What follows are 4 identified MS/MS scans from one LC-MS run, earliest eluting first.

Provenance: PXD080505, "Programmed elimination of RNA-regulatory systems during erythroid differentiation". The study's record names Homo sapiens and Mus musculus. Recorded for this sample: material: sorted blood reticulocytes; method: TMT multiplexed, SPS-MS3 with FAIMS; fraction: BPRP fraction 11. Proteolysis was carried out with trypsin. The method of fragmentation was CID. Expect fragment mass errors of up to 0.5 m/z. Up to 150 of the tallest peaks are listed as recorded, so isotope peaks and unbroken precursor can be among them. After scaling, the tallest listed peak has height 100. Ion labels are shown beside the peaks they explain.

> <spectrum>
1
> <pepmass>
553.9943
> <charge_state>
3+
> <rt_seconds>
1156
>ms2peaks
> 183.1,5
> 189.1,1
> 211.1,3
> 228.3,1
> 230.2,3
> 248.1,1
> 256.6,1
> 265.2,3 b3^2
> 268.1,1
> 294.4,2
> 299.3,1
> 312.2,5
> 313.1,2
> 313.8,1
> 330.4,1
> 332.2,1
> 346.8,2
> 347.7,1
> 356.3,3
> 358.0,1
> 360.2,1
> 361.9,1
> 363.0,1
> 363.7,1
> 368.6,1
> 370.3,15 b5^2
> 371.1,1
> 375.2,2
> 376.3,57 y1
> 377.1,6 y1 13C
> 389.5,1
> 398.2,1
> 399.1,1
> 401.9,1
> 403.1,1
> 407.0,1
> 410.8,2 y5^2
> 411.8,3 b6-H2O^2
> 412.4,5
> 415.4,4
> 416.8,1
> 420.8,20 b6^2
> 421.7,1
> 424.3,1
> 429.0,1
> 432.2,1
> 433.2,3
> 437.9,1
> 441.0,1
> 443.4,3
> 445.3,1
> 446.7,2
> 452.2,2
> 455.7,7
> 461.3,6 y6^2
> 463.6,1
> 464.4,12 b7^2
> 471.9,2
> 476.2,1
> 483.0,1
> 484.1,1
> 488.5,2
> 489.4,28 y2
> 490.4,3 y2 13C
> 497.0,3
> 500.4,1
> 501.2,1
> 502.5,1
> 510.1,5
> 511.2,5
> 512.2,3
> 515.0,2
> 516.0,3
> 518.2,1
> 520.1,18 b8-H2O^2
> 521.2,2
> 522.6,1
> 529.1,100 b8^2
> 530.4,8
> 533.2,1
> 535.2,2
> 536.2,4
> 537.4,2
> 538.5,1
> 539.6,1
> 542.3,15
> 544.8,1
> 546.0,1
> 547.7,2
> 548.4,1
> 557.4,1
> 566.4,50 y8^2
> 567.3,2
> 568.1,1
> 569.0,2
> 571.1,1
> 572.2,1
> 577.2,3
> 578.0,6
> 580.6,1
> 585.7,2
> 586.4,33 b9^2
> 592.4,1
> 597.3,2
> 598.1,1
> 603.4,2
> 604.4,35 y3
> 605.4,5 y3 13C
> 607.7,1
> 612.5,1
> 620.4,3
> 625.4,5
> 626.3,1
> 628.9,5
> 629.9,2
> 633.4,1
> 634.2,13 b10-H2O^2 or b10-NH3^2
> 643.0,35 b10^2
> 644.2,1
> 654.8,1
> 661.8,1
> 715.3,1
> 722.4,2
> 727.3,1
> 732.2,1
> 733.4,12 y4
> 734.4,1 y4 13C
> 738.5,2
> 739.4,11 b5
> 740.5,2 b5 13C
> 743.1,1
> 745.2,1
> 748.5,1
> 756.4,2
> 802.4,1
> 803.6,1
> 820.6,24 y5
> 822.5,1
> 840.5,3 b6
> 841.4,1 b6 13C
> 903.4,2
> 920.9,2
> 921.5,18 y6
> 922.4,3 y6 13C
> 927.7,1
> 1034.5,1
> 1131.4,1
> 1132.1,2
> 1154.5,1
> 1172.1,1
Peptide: NGK[TMT6plex]PITSEDIK[TMT6plex] 0.99

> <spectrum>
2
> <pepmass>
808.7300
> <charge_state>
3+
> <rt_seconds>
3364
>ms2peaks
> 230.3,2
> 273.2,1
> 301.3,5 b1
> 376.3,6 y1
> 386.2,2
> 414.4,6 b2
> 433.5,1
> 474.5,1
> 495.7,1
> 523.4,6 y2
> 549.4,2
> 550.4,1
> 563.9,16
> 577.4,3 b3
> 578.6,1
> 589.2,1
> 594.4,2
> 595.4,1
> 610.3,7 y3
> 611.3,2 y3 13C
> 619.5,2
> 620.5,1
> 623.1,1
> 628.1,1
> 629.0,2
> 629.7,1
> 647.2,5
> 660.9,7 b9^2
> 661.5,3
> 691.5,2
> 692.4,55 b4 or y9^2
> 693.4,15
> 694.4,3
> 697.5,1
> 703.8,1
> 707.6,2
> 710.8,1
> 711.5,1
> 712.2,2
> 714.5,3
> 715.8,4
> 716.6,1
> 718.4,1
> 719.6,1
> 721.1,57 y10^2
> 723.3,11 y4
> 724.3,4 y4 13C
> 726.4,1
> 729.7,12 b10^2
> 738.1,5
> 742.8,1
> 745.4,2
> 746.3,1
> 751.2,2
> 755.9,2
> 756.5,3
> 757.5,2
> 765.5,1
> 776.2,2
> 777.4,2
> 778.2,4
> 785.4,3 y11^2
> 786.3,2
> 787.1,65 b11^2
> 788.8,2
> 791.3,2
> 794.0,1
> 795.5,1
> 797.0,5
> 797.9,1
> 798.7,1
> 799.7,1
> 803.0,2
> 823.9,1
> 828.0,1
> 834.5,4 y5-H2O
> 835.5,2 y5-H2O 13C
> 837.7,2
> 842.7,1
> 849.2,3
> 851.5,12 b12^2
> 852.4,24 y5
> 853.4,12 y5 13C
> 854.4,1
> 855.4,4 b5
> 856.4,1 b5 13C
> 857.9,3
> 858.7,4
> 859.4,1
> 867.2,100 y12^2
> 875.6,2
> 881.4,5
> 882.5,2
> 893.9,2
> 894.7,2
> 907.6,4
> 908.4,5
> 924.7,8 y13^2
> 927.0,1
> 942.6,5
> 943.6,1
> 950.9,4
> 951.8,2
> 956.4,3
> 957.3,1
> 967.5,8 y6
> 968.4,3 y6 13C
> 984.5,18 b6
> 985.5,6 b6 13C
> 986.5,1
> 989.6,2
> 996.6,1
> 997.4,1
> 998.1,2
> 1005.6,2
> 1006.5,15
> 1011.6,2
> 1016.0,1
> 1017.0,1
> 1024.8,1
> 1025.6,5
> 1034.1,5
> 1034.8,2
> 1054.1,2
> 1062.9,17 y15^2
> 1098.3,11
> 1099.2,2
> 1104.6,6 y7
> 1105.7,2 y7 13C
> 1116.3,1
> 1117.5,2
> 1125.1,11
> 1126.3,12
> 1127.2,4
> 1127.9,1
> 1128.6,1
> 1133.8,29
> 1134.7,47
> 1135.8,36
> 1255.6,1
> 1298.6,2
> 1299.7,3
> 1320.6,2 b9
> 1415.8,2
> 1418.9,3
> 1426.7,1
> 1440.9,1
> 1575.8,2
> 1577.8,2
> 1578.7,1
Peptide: [TMT6plex]-ALYDYEGQEHDELSFK[TMT6plex], carrying a sodium ion in place of a proton (+21.982 Da) at an undetermined site 0.90

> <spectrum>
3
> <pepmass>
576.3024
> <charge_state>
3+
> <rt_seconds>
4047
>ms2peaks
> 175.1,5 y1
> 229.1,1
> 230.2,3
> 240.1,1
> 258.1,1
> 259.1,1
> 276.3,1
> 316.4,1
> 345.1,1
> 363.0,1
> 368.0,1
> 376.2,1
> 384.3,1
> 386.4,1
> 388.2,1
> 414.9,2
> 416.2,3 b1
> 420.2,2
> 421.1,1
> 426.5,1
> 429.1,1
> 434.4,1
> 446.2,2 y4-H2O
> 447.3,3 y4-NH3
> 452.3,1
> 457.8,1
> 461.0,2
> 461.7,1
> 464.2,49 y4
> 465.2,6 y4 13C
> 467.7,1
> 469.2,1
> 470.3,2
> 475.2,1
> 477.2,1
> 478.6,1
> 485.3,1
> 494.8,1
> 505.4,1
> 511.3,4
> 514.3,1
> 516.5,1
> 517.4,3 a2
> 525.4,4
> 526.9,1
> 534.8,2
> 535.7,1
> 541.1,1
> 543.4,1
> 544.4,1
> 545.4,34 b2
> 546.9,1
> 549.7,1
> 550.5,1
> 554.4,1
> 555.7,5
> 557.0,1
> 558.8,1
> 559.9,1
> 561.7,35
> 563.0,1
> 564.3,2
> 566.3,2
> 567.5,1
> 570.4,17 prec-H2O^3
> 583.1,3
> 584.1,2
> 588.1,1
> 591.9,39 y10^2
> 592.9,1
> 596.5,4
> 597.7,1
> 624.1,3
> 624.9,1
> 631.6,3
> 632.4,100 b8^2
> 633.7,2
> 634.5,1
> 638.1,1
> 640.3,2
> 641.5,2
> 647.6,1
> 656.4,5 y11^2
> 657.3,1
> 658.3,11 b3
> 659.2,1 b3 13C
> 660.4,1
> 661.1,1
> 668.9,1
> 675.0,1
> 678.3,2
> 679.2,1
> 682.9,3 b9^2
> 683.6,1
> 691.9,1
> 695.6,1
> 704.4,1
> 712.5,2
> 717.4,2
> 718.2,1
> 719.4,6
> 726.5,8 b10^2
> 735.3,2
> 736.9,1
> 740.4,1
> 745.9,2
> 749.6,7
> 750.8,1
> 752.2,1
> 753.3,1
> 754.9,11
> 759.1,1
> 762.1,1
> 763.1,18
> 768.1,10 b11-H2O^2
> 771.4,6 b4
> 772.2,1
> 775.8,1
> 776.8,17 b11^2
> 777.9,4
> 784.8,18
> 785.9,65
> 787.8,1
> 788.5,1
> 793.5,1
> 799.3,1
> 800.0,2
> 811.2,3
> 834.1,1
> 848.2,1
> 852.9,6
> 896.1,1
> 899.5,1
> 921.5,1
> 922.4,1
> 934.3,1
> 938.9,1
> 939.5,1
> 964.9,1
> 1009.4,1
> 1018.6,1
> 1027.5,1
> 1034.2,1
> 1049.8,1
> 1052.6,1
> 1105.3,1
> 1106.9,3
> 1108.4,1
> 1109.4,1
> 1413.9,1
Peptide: [TMT6plex]-WELLQQVDTSTR, carrying a sodium ion in place of a proton (+21.982 Da) at an undetermined site 0.90

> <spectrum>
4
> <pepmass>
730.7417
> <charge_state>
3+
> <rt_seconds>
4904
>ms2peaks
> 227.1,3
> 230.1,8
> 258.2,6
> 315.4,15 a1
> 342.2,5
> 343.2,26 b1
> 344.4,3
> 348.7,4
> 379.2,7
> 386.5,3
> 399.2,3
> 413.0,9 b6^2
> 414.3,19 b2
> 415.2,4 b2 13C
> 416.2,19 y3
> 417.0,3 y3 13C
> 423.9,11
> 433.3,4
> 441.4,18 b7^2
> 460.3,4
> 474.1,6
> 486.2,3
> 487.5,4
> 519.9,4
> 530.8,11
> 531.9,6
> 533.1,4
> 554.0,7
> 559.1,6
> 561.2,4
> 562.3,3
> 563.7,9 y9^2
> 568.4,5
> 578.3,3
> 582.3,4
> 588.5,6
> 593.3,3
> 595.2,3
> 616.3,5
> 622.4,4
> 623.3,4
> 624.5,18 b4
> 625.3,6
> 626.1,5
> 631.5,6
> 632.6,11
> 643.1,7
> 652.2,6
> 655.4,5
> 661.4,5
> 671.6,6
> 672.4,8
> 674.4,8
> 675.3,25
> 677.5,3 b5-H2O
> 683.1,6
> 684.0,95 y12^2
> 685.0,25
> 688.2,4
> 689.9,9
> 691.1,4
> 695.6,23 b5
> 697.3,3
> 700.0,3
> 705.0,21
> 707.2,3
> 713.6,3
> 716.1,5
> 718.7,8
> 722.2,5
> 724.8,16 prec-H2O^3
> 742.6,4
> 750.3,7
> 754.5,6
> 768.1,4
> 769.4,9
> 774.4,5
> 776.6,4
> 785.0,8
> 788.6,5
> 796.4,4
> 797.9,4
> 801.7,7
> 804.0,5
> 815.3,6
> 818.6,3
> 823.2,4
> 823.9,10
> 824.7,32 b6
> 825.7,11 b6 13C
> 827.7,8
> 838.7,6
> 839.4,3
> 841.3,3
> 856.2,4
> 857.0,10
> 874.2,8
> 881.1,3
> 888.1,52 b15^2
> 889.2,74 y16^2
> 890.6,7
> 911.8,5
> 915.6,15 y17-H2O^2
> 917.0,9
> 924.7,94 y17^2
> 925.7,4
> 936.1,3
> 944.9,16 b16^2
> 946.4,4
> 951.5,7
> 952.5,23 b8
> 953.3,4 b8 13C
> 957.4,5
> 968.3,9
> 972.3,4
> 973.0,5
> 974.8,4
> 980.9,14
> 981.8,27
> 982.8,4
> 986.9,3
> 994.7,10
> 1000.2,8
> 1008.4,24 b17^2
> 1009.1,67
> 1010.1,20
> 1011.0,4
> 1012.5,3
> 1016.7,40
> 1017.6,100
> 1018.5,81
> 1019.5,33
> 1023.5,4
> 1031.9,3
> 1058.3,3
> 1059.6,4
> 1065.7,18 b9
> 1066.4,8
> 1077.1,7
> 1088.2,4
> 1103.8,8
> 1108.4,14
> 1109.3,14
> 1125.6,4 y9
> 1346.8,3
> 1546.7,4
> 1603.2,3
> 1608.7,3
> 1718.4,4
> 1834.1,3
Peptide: [TMT6plex]-IAPLAEGALPYNLAELQR and a sodium ion in place of a proton (+21.982 Da), position not fixed by the fragments 0.90